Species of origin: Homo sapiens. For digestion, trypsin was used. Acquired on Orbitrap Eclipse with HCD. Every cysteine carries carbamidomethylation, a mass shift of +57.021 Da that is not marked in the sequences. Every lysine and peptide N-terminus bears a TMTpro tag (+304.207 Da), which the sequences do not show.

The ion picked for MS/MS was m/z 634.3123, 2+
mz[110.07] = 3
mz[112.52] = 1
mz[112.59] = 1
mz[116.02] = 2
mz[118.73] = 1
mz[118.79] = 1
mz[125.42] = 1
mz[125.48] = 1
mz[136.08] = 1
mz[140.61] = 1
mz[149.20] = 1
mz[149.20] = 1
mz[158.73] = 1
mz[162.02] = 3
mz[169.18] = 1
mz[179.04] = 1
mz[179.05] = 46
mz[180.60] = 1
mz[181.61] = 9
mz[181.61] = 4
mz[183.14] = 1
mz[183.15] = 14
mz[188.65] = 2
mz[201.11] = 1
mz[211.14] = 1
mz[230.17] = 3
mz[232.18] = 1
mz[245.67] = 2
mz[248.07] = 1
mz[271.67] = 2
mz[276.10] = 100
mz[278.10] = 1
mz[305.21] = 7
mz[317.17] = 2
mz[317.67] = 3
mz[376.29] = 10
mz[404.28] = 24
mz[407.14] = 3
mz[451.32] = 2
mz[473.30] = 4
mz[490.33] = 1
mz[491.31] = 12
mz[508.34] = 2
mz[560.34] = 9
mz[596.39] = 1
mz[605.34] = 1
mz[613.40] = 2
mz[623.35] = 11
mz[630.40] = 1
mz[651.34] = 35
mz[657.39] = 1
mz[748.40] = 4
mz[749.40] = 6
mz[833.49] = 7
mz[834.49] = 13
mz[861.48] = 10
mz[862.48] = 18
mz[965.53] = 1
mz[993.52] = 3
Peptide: VSCPIMPC (0.99)
Molecular formula: C47[13C]7H91N11[15N]2O15S3 | Calculated mass: 1266.6095 Da | Precursor mass error: +0.4 ppm | From protein: Thrombospondin-1 (THBS1, P07996) | Organism: Homo sapiens | Neutral mass: 1266.610 Da | Peptide ends: one end was not made by the enzyme
Peak assignments:
| m/z | ion |
|---|---|
| 179.05 | y1 |
| 183.15 | internal PI-CO |
| 211.14 | internal PI |
| 248.07 | internal SC |
| 276.10 | y2 |
| 305.21 | cleaved tag |
| 376.29 | a1 |
| 404.28 | b1 |
| 407.14 | y3 |
| 473.30 | b2-H2O |
| 491.31 | b2 |
| 623.35 | a3 |
| 651.34 | b3 |
| 748.40 | b4 |
| 833.49 | a5 |
| 861.48 | b5 |